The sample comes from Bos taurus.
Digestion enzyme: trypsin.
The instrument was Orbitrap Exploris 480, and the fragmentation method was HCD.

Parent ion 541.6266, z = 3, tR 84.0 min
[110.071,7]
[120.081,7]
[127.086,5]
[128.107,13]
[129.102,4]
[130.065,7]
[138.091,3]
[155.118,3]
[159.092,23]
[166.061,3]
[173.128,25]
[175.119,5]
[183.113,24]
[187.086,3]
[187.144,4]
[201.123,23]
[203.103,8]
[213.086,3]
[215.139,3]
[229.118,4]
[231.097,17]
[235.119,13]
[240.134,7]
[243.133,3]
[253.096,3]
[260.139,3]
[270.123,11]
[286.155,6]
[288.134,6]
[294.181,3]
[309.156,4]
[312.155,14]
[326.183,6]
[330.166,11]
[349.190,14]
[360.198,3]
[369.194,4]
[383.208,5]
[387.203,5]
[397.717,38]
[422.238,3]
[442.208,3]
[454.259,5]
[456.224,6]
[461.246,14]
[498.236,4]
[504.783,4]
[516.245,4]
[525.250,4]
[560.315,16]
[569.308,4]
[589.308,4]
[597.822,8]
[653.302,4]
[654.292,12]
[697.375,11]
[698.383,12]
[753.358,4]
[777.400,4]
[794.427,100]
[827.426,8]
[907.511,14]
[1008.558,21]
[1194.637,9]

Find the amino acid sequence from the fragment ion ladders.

The neutral mass calculated from the precursor m/z 541.6266 and charge 3+ is 1621.858 Da.

y ladder (C-terminus first), start = water + proton (19.018):
y1 175.119: +156.101 = R
y3 360.198: +185.079 = a mass that would fit A + N, or G + Q
y4 461.246: +101.048 = T
y5 560.315: +99.069 = V
y6 697.375: +137.060 = H
y7 794.427: +97.052 = P
y8 907.511: +113.084 = L/I
y9 1008.558: +101.047 = T
y10 1194.637: +186.079 = W
Gap from the last y ion to MH+: 428.23 = an unread stretch

For the b series, read from the N-terminus and start from a proton (1.007):
b2 201.123: +200.116 = a mass that would fit L/I + S, or T + V
b3 330.166: +129.043 = E

Across the two ladders, b 330.166 to the complement of y 1194.637: 99.07 = V

Putting the steps together: [200.116]EVWTLPHVT[185.079]R. This is not a full sequence. I and L are not distinguished.

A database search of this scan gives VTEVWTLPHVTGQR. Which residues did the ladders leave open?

200.116 Da is VT, whose residues add up to 200.116.
185.079 Da is GQ, whose residues add up to 185.080.
The whole peptide comes to 1621.858 Da, against 1621.858 measured.

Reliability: firm
Peak annotations: 794.427 is y7, 397.717 is y7 2+, 173.128 is a2, 183.113 is b2-H2O, 159.092 is immonium W, 201.123 is b2, 1008.558 is y9, 231.097 is internal-TE, 560.315 is y5, 349.190 is y6 2+, 907.511 is y8, 461.246 is y4, 312.155 is b3-H2O, 235.119 is internal-PH, 270.123 is internal-WT-H2O, 330.166 is b3, 697.375 is y6, 1194.637 is y10, 597.822 is y10 2+, 203.103 is internal-TE-CO, 110.071 is immonium H, 286.155 is internal-VW, 288.134 is internal-WT, 454.259 is y8 2+, 387.203 is internal-VWT, 175.119 is y1, 516.245 is internal-TEVW, 589.308 is y10-NH3 2+, 777.400 is y7-NH3, 504.783 is y9 2+, 187.144 is internal-TL-CO, 369.194 is internal-VWT-H2O, 229.118 is internal-EV, 215.139 is internal-TL, 213.086 is internal-TE-H2O, 360.198 is y3, 260.139 is internal-WT-CO